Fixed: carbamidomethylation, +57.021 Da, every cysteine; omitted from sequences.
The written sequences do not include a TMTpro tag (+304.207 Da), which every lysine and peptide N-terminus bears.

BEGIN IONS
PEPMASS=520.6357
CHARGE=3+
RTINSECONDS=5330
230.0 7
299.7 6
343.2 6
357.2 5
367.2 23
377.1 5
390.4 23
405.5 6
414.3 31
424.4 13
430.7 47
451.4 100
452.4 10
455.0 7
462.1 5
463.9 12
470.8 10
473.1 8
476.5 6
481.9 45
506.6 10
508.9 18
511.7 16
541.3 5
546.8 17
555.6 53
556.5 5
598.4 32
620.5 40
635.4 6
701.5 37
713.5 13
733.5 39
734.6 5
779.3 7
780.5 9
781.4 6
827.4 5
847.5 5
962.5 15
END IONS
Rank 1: DSIINDFK
Est. probability: 99%
Could also be: none
Modified residues: only the fixed ones | Calculated mass: 1558.8852 Da | Mass error: +0.0 ppm | Bonds covered: 5 of 7 | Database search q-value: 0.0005 | Protein match: Probable ATP-dependent RNA helicase DDX46 (Ddx46, Q569Z5) | Residues: 659-666 | Protein's organism: Mus musculus | Precursor neutral mass: 1558.885 Da | Order taken from the database: D1-I3
Annotation:
299.7,y2 2+
357.2,y3 2+
367.2,b4 2+
414.3,y4 2+
424.4,b5 2+
451.4,y1
452.4,y1 iso1
470.8,y5 2+
481.9,b6 2+
546.8,b7-H2O 2+ or b7-NH3 2+
555.6,b7 2+
598.4,y2
620.5,b3
713.5,y3
733.5,b4
734.6,b4 iso1
827.4,y4
847.5,b5
962.5,b6

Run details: Organism(s): Mus musculus. Sample conditions: material: retina; mixed conditions: nine mouse strains at 4, 12 and 18 months, both sexes, plus pooled carrier channel. Enzyme: trypsin. Mass spectrometer: Orbitrap Eclipse. Fragmentation method: CID. Fragment masses are of low resolution, good to about 0.5 m/z.